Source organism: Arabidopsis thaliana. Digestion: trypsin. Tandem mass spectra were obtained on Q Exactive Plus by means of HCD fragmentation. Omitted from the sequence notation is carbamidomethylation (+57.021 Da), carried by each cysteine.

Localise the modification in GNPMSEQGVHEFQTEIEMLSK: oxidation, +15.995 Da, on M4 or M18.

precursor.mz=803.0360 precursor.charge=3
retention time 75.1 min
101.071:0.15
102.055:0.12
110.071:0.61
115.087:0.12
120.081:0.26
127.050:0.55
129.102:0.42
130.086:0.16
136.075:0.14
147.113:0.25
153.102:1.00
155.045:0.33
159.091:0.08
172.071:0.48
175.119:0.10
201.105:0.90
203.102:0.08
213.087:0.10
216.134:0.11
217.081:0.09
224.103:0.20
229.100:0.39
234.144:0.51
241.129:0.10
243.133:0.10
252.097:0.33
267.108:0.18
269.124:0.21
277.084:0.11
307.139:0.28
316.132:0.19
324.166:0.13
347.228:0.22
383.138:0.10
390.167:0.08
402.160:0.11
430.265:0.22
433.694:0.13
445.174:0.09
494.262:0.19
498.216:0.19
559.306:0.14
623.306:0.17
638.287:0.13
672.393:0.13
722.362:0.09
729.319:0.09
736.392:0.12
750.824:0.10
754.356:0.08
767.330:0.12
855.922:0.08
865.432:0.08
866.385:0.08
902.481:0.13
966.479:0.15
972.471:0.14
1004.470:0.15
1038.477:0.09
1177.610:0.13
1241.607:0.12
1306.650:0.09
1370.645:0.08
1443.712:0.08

Ion(s) y4 at 494.262, y5 at 623.306 and y8 at 966.479: match for M18, no match for M4. The answer is M18, corresponding to GNPMSEQGVHEFQTEIEM(ox)LSK.

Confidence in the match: confident, 99%
Fragment ions: 110.071 -> imm(H), 234.144 -> y2, 172.071 -> b2, 129.102 -> y1-H2O, 252.097 -> b3-NH3, 155.045 -> b2-NH3, 120.081 -> imm(F), 147.113 -> y1, 347.228 -> y3, 430.265 -> y4-CH4SO, 269.124 -> b3, 494.262 -> y4, 316.132 -> int. PMS, 623.306 -> y5, 130.086 -> y1-NH3, 966.479 -> y8, 101.071 -> imm(Q), 1004.470 -> y17^2, 559.306 -> y5-CH4SO, 972.471 -> y17-CH4SO^2, 902.481 -> y8-CH4SO, 672.393 -> y6-CH4SO, 1177.610 -> y10-CH4SO, 1241.607 -> y10, 736.392 -> y6, 102.055 -> imm(E), 402.160 -> int. SEQG, 216.134 -> y2-H2O, 241.129 -> a3, 383.138 -> b4-NH3, 445.174 -> int. PMSE, 1306.650 -> y11-CH4SO, 722.362 -> y12-CH4SO^2, 865.432 -> y7, 390.167 -> int. IEM(ox), 1443.712 -> y12-CH4SO, 754.356 -> y12^2, 1370.645 -> y11